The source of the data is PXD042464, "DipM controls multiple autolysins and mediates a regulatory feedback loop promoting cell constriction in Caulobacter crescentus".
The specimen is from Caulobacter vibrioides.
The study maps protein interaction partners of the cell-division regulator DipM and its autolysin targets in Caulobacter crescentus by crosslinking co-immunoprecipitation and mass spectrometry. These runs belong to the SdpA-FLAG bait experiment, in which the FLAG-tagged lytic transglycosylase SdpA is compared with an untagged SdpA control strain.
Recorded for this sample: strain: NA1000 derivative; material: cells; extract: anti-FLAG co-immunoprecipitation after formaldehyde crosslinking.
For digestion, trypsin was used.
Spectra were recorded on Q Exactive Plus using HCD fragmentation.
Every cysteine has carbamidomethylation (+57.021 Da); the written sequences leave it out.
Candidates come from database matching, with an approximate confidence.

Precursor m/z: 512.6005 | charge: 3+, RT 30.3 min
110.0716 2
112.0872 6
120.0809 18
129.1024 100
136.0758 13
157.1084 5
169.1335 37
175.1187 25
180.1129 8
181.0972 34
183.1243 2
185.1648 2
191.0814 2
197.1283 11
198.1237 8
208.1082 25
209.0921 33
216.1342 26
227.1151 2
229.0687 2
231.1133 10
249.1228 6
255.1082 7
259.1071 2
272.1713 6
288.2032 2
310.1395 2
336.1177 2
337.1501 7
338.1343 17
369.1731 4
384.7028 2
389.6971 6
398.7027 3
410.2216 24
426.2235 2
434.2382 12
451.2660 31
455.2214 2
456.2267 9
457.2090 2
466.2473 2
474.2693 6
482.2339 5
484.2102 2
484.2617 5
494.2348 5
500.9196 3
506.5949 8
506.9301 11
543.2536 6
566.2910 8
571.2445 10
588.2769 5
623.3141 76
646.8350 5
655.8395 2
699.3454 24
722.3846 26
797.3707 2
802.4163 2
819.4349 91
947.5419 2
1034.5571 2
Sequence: QPEFSKPVGDYIR, 0.99
Modifications: none
Mass error: +1.1 ppm
Share of listed intensity explained: 70%
Backbone bonds with an ion: 10 of 12
From protein: Membrane-bound lytic murein transglycosylase B (CCNA_03431, A0A0H3CBK3)
Precursor neutral mass: 1534.780 Da
Ion assignments:
110.0716 2 ?
112.0872 6 R-NH3 immonium
120.0809 18 F immonium
129.1024 100 ?
136.0758 13 Y immonium
157.1084 5 y1-H2O
169.1335 37 PV-CO internal
175.1187 25 y1
180.1129 8 ?
181.0972 34 ?
183.1243 2 ?
185.1648 2 ?
191.0814 2 ?
197.1283 11 PV internal
198.1237 8 a2
208.1082 25 b2-H2O
209.0921 33 b2-NH3
216.1342 26 SK internal
227.1151 2 ?
229.0687 2 ?
231.1133 10 ?
249.1228 6 ?
255.1082 7 ?
259.1071 2 ?
272.1713 6 ?
288.2032 2 y2
310.1395 2 ?
336.1177 2 GDY internal
337.1501 7 b3-H2O
338.1343 17 b3-NH3
369.1731 4 ?
384.7028 2 ?
389.6971 6 ?
398.7027 3 b7-H2O²⁺
410.2216 24 y7²⁺
426.2235 2 ?
434.2382 12 y3-NH3
451.2660 31 y3
455.2214 2 ?
456.2267 9 ?
457.2090 2 ?
466.2473 2 ?
474.2693 6 y8²⁺
482.2339 5 ?
484.2102 2 ?
484.2617 5 ?
494.2348 5 ?
500.9196 3 ?
506.5949 8 precursor-H2O³⁺
506.9301 11 precursor-H2O³⁺ 13C
543.2536 6 ?
566.2910 8 y4
571.2445 10 b5-H2O
588.2769 5 ?
623.3141 76 y5
646.8350 5 y11-H2O²⁺
655.8395 2 y11²⁺
699.3454 24 b6-H2O
722.3846 26 y6
797.3707 2 ?
802.4163 2 y7-NH3
819.4349 91 y7
947.5419 2 ?
1034.5571 2 y9